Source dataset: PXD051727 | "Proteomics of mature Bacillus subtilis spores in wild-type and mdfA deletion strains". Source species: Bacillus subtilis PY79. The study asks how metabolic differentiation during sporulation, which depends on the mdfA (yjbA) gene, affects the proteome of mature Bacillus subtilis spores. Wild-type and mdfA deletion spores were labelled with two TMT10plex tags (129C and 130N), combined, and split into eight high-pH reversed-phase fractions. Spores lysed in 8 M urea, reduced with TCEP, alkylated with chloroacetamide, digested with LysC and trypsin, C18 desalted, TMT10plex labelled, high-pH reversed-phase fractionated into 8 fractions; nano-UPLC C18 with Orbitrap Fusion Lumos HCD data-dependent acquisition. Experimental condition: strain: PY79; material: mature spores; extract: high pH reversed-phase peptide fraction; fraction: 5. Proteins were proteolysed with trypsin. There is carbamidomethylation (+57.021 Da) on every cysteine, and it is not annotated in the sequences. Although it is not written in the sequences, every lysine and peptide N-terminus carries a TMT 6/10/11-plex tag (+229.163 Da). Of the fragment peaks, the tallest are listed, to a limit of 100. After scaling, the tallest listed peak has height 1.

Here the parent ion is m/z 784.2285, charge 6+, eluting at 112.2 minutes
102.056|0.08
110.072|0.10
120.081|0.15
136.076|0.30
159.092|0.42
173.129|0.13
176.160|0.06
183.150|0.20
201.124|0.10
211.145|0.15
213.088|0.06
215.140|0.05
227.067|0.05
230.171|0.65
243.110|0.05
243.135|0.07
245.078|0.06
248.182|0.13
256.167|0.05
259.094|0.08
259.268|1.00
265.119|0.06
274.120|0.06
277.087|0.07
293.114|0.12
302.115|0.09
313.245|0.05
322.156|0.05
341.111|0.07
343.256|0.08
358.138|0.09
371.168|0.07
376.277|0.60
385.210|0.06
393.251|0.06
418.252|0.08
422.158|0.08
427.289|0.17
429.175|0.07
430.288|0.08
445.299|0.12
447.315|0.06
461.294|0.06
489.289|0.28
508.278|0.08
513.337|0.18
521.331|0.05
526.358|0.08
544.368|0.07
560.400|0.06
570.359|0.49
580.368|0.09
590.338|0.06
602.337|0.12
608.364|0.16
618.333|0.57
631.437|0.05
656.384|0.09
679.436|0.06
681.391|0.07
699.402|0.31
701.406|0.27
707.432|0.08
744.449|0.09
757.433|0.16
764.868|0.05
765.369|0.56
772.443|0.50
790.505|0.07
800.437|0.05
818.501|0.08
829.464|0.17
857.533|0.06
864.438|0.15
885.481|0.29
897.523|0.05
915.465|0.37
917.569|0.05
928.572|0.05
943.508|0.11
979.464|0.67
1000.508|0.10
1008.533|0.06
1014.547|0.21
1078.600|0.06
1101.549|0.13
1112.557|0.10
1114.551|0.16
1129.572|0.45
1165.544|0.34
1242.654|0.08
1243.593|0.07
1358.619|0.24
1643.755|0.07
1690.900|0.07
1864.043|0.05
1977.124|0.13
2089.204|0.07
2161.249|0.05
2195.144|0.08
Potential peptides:
1) TSAEM(ox)VNWYEELVSKYPIISIEDGLDENDWEGHK, 0.90
PTMs: oxidation on M5
Theoretical neutral mass: 4699.3248 Da
Precursor error: +0.5 ppm
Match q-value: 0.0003
From protein: Enolase (eno, A0A0D1KBI9)
Protein's organism: Bacillus subtilis
Order taken from the database: T1-S2, N7-E22, G24-L25
Annotation:
102.056 → immonium E
110.072 → immonium H
136.076 → immonium Y
159.092 → immonium W
230.171 → tag ion
376.277 → y1
418.252 → b2
422.158 → int YEE
461.294 → a3
489.289 → b3
513.337 → y2
526.358 → int VSK-18
544.368 → int VSK
570.359 → y3
590.338 → a4
608.364 → int SKY
618.333 → b4
681.391 → y4-18
699.402 → y4
707.432 → int VSKY
764.868 → y11(2+)
765.369 → b5
800.437 → b6-64
864.438 → b6
885.481 → y5
1000.508 → y6
1114.551 → y7
1243.593 → y8
1358.619 → y9
1643.755 → y12